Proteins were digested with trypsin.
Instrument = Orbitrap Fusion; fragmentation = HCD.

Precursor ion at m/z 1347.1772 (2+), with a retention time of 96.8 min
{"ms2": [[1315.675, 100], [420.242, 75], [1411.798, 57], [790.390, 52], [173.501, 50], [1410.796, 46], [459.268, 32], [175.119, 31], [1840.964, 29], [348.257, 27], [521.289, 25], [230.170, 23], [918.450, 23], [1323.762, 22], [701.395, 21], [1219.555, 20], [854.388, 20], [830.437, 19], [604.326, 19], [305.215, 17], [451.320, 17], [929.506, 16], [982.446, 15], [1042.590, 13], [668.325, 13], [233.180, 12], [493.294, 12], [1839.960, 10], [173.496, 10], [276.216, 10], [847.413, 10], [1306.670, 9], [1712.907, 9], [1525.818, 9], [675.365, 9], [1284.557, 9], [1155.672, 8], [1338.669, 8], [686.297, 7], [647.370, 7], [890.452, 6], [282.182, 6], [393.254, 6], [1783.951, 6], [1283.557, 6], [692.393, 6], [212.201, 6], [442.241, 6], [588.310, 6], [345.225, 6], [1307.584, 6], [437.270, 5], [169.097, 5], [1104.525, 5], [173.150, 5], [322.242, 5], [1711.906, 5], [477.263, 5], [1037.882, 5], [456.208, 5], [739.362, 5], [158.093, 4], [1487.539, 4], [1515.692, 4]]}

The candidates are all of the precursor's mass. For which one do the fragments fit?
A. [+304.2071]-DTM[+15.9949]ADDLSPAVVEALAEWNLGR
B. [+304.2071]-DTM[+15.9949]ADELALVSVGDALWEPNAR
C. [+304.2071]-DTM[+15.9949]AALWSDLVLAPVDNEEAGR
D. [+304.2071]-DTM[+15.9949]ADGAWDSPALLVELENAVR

Answer: D ([+304.2071]-DTM[+15.9949]ADGAWDSPALLVELENAVR). b and y ions with a match: 9 for A, 7 for B, 5 for C and 21 for D.

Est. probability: 0.99
Peak identities: 158.093 = y1-NH3; 169.097 = PA internal; 175.119 = y1; 282.182 = PAL internal; 305.215 = cleaved tag; 345.225 = y3; 420.242 = b1; 442.241 = y4-NH3; 459.268 = y4; 493.294 = a2; 521.289 = b2; 588.310 = y5; 604.326 = b3-CH4SO; 668.325 = b3; 675.365 = b4-CH4SO; 701.395 = y6; 739.362 = b4; 790.390 = b5-CH4SO; 830.437 = y7; 847.413 = b6-CH4SO; 854.388 = b5; 918.450 = b7-CH4SO; 929.506 = y8; 982.446 = b7; 1042.590 = y9; 1104.525 = b8-CH4SO; 1155.672 = y10; 1219.555 = b9-CH4SO; 1283.557 = b9; 1284.557 = b9 13C; 1323.762 = y12; 1338.669 = precursor-NH3++; 1410.796 = y13; 1411.798 = y13 13C; 1525.818 = y14; 1711.906 = y15; 1712.907 = y15 13C; 1839.960 = y17